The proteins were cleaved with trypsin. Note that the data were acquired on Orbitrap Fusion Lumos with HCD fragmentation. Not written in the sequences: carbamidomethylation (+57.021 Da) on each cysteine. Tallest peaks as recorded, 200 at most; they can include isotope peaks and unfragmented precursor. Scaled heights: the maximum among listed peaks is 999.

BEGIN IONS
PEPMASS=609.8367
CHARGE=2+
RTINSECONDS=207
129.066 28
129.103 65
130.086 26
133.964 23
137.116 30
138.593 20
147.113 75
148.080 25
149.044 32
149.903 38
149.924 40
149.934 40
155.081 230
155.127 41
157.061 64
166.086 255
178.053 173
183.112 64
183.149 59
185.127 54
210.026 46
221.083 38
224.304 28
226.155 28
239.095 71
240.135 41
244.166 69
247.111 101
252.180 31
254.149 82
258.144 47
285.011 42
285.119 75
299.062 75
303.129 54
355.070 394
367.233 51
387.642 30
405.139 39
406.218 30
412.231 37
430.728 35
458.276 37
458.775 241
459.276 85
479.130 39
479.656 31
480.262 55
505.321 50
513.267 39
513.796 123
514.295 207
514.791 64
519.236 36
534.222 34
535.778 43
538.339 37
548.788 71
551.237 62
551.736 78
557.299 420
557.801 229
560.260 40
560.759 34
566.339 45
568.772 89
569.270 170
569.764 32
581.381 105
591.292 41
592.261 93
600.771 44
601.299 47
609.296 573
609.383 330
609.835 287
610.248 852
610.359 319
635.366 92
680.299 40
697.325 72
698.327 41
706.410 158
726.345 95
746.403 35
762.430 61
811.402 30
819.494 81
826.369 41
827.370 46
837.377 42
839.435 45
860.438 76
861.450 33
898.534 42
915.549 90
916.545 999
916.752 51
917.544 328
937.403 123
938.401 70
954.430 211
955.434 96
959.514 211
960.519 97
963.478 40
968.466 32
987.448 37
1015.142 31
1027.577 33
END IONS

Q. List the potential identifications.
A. SSQPLASK(+8)QEK(+8)
Confidence: high, 99%
Not ruled out: none

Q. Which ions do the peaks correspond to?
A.
y1-H2O+	137.116
y1+	155.127
b2-H2O+	157.061
b3-H2O+	285.119
b3+	303.129
y3+	412.231
y8++	458.775
y8++ isotope	459.276
PLASK(+8) internal	505.321
b5+	513.267
y9-H2O++	513.796
y9-NH3++	514.295
prec++	609.835
y5+	635.366
y6+	706.410
y7+	819.494
y8-H2O+	898.534
y8+	916.545
y8+ isotope	917.544
y9-NH3+	1027.577

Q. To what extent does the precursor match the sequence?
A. Error +0.2 ppm vs. calculated m/z 609.8366.

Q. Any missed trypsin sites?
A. There are none.

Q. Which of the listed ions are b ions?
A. b3 and b5.